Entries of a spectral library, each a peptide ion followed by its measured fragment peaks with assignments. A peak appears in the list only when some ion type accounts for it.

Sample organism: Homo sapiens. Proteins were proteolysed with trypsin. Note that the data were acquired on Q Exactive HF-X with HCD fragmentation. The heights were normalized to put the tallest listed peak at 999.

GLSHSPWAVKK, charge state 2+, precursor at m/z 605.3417
84.081: 285 = imm K-NH3
86.097: 247 = imm L/I
110.072: 342 = imm H
129.102: 999 = y1-H2O
130.087: 123 = y1-NH3
143.118: 145 = a2
147.113: 334 = y1
171.113: 82 = b2
225.098: 140 = int SH
228.171: 41 = int VK
258.145: 94 = b3
275.207: 204 = y2
367.208: 54 = a4
377.189: 42 = b4-H2O
395.206: 56 = b4
454.244: 56 = a5
476.771: 110 = y8^2
482.234: 124 = b5
511.282: 53 = y9-H2O^2
520.284: 118 = y9^2
596.337: 141 = p-H2O^2
728.444: 137 = y6
815.476: 153 = y7
836.410: 75 = b8
935.471: 98 = b9
Chance of being right: 99%

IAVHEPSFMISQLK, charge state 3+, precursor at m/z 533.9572
120.081: 999 = imm F
129.102: 470 = y1-H2O
130.086: 128 = y1-NH3
147.112: 220 = y1
157.133: 135 = a2
173.128: 328 = int IS-CO
183.112: 114 = int IS-H2O
185.128: 134 = b2
201.122: 158 = int IS
216.097: 117 = int SQ
260.196: 141 = y2
267.108: 128 = int HE
329.181: 86 = int ISQ
437.210: 91 = int AVHE
475.287: 418 = y4
550.296: 223 = b5
588.372: 404 = y5
716.369: 116 = b7-H2O
719.409: 254 = y6
734.382: 125 = b7
881.444: 178 = b8
1050.554: 91 = y9
Chance of being right: 99%